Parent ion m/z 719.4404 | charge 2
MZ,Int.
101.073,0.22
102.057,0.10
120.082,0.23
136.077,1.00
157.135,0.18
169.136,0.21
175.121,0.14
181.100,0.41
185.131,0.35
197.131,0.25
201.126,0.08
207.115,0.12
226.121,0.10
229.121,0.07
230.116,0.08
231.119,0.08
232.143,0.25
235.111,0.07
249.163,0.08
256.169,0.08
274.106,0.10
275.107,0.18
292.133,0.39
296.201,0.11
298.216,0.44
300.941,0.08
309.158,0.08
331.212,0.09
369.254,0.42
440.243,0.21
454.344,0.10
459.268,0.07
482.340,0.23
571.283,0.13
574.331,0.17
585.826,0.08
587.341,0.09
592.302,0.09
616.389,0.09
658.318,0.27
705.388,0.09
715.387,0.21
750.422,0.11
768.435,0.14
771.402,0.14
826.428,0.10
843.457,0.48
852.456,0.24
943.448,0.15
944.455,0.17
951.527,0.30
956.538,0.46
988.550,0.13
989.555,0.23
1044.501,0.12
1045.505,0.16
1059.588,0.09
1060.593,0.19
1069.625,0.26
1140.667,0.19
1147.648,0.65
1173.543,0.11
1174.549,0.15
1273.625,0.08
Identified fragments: y1 at 175.121, y2 at 232.143, y3 at 331.212, y6 at 715.387, y7 at 843.457, y8 at 956.538, y9 at 1069.625, y10 at 1140.667, b2 at 185.131, b3 at 298.216, b4 at 369.254, b5 at 482.340, y7-NH3 at 826.428, a2 at 157.135, a5 at 454.344, imm Q at 101.073
Plausible peptides:
1. ALLALIQQQQVGR: secure, 99%
Modifications: none
Precursor mass error: +13.8 ppm
Bonds covered: 9 of 12
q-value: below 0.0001
Organism: Leuconostoc gasicomitatum
Observed mass: 1436.866 Da
Another precursor seems to contribute: YQPVVFLDATTGK, charge 2, m/z 719.89; its peaks: b2 at 292.133, y6 at 592.302, y7 at 705.388, y8 at 852.456, y9 at 951.527, y11 at 1147.648

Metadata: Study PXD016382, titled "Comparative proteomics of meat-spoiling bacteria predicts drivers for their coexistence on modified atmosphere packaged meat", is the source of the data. Five meat-spoiling bacteria (Brochothrix thermosphacta and four lactic acid bacteria of the genera Carnobacterium and Leuconostoc) were grown in a meat simulation medium under constant aeration with air, 100% N2, 30% CO2/70% O2 or 30% CO2/70% N2. The study asks how oxygen and carbon dioxide reshape each species' proteome, using label-free quantitative proteomics of exponential-phase cells from triplicate cultures. Experimental condition: material: bacterial cells; medium: meat simulation medium; time: exponential growth phase. Digestion: trypsin. Spectra were recorded on Q Exactive HF-X using HCD fragmentation.